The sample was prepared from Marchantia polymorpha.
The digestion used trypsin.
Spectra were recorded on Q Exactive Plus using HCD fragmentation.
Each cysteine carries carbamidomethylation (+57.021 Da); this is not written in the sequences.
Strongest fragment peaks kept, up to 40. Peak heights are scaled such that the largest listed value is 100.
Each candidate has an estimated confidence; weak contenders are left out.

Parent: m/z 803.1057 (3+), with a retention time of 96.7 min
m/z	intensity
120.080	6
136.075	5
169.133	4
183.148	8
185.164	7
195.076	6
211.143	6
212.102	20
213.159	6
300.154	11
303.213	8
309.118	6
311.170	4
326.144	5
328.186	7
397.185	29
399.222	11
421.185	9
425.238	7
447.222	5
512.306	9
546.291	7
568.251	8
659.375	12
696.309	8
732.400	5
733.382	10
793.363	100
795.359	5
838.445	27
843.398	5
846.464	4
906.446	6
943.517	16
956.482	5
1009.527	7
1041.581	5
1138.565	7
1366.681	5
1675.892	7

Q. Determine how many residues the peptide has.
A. The peptide has 21 residues.

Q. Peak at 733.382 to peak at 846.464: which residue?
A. Peak-to-peak difference 113.082; matches leucine or isoleucine (L/I), residue mass 113.084.

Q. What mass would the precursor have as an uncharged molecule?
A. It comes to 2406.295 Da, via (m/z − 1.00728) × 3.

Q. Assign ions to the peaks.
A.
  303.213 y2+
  733.382 y6+
  846.464 y7+
  1009.527 y8+
  1138.565 y9+
  1366.681 y11+
  1675.892 y14+
  838.445 y14++
  943.517 y16++
  1041.581 y18++
  212.102 b2+
  326.144 b3+
  732.400 b7+
  195.076 b2-NH3+
  309.118 b3-NH3+
  311.170 internal NPV
  425.238 internal PLVD
  136.075 Y immonium

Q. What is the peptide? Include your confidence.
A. NPNPVPIPLVDIEYLVESDKR
Confidence: 0.90
Not ruled out: none
Probably co-isolated: VLDALFPSVLGGTCAIPGAFGCGK (3+), giving b2+ 213.159, b3+ 328.186, b4+ 399.222, y4+ 421.185, b5+ 512.306, y5+ 568.251, b6+ 659.375, y7+ 696.309, y8+ 793.363, y9+ 906.446